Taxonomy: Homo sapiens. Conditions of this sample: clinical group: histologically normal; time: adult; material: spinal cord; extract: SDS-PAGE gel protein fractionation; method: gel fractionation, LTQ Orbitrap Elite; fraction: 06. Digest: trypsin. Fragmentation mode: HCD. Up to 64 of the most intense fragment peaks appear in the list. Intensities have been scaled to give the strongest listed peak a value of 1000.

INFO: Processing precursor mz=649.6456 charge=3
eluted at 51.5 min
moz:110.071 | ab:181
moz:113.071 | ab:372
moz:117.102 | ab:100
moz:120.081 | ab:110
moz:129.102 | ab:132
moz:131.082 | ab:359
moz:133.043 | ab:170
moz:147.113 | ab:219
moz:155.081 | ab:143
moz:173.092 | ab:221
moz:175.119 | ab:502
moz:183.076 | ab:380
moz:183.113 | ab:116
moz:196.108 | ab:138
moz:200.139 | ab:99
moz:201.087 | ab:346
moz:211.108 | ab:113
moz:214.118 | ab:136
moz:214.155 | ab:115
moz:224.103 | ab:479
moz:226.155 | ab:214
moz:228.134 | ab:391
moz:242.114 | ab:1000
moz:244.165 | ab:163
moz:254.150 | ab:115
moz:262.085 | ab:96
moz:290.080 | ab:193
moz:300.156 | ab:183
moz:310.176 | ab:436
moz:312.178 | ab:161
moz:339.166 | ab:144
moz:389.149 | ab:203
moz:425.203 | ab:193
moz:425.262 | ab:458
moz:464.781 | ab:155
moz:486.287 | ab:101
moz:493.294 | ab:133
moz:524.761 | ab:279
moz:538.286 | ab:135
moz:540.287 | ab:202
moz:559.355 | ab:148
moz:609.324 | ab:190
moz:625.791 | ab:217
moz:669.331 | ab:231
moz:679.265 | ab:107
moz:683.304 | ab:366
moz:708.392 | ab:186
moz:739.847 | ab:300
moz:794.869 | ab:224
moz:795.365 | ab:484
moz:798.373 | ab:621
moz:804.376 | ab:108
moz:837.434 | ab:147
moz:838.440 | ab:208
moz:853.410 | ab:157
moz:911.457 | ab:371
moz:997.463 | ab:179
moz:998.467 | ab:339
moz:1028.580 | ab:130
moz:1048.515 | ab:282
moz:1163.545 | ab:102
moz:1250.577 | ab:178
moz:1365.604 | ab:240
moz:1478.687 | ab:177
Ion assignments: 175.12: y1+, 312.18: y2+, 425.26: y3+, 540.29: y4+, 669.33: y5+, 798.37: y6+, 911.46: y7+, 1048.52: y8+, 524.76: y8++, 1163.55: y9+, 1250.58: y10+, 625.79: y10++, 1365.60: y11+, 683.30: y11++, 1478.69: y12+, 739.85: y12++, 853.41: y14++, 242.11: b2+, 794.87: y13-H2O++, 795.37: y13-NH3++, 224.10: b2-H2O+, 214.12: a2+, 200.14: int(QV-CO), 228.13: int(QV), 110.07: imm H
Top hit: (ac)-AQVQLDSDHLEEDIHR
P(correct): 99%
Alternatives: none in contention
Formula: C81H127N25O31; Monoisotopic mass: 1945.9130 Da; Error: +1.0 ppm; Matched intensity: 52%; Bond coverage: 13 of 15; Source protein: Neurofilament medium polypeptide (NEFM, P07197); Species: Homo sapiens; Precursor neutral mass: 1945.915 Da